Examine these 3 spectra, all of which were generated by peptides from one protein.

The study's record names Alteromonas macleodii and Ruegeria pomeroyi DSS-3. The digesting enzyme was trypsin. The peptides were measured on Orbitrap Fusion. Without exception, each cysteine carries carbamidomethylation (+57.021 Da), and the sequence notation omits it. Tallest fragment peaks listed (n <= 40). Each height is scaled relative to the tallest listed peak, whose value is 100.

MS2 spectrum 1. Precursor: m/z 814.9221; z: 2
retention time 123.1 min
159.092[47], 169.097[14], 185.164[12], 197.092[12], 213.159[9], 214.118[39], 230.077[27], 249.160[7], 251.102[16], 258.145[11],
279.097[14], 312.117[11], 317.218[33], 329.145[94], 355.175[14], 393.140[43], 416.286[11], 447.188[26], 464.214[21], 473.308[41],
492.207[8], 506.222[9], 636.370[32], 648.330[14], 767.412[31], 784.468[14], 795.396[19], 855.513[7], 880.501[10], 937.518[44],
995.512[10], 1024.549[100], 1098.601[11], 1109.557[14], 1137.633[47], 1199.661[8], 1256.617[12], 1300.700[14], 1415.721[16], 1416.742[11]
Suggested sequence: VNDYLSGLMYGVGIK (confidence 0.99)
Peak identities:
159.092[47] [unknown], 169.097[14] [unknown], 185.164[12] [unknown], 197.092[12] [b2-NH3], 213.159[9] [unknown], 214.118[39] [b2], 230.077[27] [internal-ND], 249.160[7] [unknown], 251.102[16] [internal-DY-CO], 258.145[11] [internal-LSG],
279.097[14] [internal-DY], 312.117[11] [b3-NH3], 317.218[33] [y3], 329.145[94] [b3], 355.175[14] [unknown], 393.140[43] [internal-NDY], 416.286[11] [y4], 447.188[26] [unknown], 464.214[21] [a4], 473.308[41] [y5],
492.207[8] [b4], 506.222[9] [internal-NDYL], 636.370[32] [y6], 648.330[14] [unknown], 767.412[31] [y7], 784.468[14] [unknown], 795.396[19] [unknown], 855.513[7] [unknown], 880.501[10] [y8], 937.518[44] [y9],
995.512[10] [unknown], 1024.549[100] [y10], 1098.601[11] [unknown], 1109.557[14] [unknown], 1137.633[47] [y11], 1199.661[8] [unknown], 1256.617[12] [unknown], 1300.700[14] [y12], 1415.721[16] [y13], 1416.742[11] [unknown]

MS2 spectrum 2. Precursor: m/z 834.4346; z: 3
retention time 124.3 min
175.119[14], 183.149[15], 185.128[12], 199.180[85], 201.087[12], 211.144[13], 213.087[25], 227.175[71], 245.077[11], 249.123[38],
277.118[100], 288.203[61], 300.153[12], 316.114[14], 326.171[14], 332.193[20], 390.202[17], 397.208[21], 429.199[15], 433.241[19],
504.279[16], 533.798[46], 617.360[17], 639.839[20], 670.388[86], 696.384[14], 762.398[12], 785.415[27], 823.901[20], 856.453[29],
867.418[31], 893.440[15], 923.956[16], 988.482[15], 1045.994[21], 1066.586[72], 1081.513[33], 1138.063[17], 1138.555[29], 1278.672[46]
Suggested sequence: LIIADEISPDSCRLWDIATGQK (confidence 0.90)
Peak identities:
175.119[14] [unknown], 183.149[15] [unknown], 185.128[12] [unknown], 199.180[85] [a2], 201.087[12] [unknown], 211.144[13] [unknown], 213.087[25] [unknown], 227.175[71] [b2], 245.077[11] [unknown], 249.123[38] [unknown],
277.118[100] [unknown], 288.203[61] [unknown], 300.153[12] [internal-IAD], 316.114[14] [internal-ADE], 326.171[14] [unknown], 332.193[20] [y3], 390.202[17] [unknown], 397.208[21] [unknown], 429.199[15] [internal-IADE], 433.241[19] [y4],
504.279[16] [y5], 533.798[46] [unknown], 617.360[17] [y6], 639.839[20] [unknown], 670.388[86] [unknown], 696.384[14] [unknown], 762.398[12] [unknown], 785.415[27] [unknown], 823.901[20] [y14(2+)], 856.453[29] [unknown],
867.418[31] [y15(2+)], 893.440[15] [unknown], 923.956[16] [y16(2+)], 988.482[15] [y17(2+)], 1045.994[21] [y18(2+)], 1066.586[72] [unknown], 1081.513[33] [y19(2+)], 1138.063[17] [y20(2+)], 1138.555[29] [unknown], 1278.672[46] [unknown]

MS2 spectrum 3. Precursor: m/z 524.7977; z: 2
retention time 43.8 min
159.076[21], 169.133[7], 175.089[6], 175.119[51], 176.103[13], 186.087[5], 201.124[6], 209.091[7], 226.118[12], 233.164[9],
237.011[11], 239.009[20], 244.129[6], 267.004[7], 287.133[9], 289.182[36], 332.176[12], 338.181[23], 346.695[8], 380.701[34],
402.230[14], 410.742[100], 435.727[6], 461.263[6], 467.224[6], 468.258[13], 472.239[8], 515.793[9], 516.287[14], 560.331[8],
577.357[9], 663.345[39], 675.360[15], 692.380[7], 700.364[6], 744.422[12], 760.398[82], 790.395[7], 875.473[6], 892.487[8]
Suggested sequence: LDKDVFRR (confidence 0.99)
Peak identities:
159.076[21] [unknown], 169.133[7] [unknown], 175.089[6] [unknown], 175.119[51] [y1], 176.103[13] [unknown], 186.087[5] [unknown], 201.124[6] [a2], 209.091[7] [unknown], 226.118[12] [unknown], 233.164[9] [unknown],
237.011[11] [unknown], 239.009[20] [unknown], 244.129[6] [internal-DK], 267.004[7] [unknown], 287.133[9] [unknown], 289.182[36] [y4(2+)], 332.176[12] [unknown], 338.181[23] [y5-NH3(2+)], 346.695[8] [y5(2+)], 380.701[34] [unknown],
402.230[14] [y6-NH3(2+)], 410.742[100] [y6(2+)], 435.727[6] [unknown], 461.263[6] [y3-NH3], 467.224[6] [unknown], 468.258[13] [y7(2+)], 472.239[8] [b4], 515.793[9] [p-H2O(2+)], 516.287[14] [p-NH3(2+)], 560.331[8] [y4-NH3],
577.357[9] [y4], 663.345[39] [unknown], 675.360[15] [y5-NH3], 692.380[7] [y5], 700.364[6] [b6-H2O], 744.422[12] [unknown], 760.398[82] [unknown], 790.395[7] [unknown], 875.473[6] [unknown], 892.487[8] [unknown]
Another precursor seems to contribute: TGQPPVEYR, 2+, precursor 523.77. Ions: 159.076 is b2; 287.133 is b3; 467.224 is y3; 663.345 is y5; 760.398 is y6

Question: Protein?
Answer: Phosphoribosylaminoimidazole-succinocarboxamide synthase (purC, Q5LS81, Ruegeria pomeroyi).

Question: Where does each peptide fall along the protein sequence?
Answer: VNDYLSGLMYGVGIK (158-172), LIIADEISPDSCRLWDIATGQK (191-212), LDKDVFRR (213-220).

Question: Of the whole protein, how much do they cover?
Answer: They cover 45 of 251 residues (18%).